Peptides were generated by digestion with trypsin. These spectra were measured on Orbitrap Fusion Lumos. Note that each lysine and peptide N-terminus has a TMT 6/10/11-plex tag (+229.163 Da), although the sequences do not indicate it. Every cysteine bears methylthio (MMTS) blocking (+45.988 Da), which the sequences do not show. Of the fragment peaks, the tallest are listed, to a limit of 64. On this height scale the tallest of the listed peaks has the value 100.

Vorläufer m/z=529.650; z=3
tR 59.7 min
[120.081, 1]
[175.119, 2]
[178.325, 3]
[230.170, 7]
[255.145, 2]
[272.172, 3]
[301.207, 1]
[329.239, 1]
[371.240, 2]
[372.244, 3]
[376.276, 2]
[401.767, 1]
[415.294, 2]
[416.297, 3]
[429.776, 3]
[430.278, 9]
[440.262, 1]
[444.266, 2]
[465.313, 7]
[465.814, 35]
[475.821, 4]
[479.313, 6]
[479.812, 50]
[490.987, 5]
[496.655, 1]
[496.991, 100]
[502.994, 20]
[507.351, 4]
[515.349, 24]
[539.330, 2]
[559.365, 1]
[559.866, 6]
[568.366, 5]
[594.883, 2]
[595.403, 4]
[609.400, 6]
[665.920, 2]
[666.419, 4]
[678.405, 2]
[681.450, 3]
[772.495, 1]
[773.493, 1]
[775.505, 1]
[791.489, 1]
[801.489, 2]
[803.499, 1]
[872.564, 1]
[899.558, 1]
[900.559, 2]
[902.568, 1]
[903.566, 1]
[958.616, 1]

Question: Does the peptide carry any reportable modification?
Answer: The answer is yes: phosphorylation on S9.

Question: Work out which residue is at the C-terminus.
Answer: R (arginine).

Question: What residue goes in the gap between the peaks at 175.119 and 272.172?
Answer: Between the peaks lies a gap of 97.053, matching proline (P), for which the residue mass is 97.053.

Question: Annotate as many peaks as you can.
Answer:
| m/z | ion |
|---|---|
| 175.119 | y1 +R |
| 272.172 | y2 +P |
| 371.240 | y3 +V |
| 301.207 | b1 +A |
| 372.244 | b2 +A |
| 568.366 | b4 +PV |
| 681.450 | b5 +L |
| 475.821 | b7++ +LR |
| 255.145 | y2-NH3 |
| 440.262 | y4-H3PO4 |
| 539.330 | y5-H3PO4 |
| 559.365 | y10-H3PO4++ |
| 594.883 | y11-H3PO4++ |
| 559.866 | b9-H3PO4++ |
| 609.400 | b10-H3PO4++ |
| 496.991 | parent-H3PO4+++ |
| 230.170 | intact tag |

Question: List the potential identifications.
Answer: AAPVLLRVS[+79.9663]VPR - very strong, 99%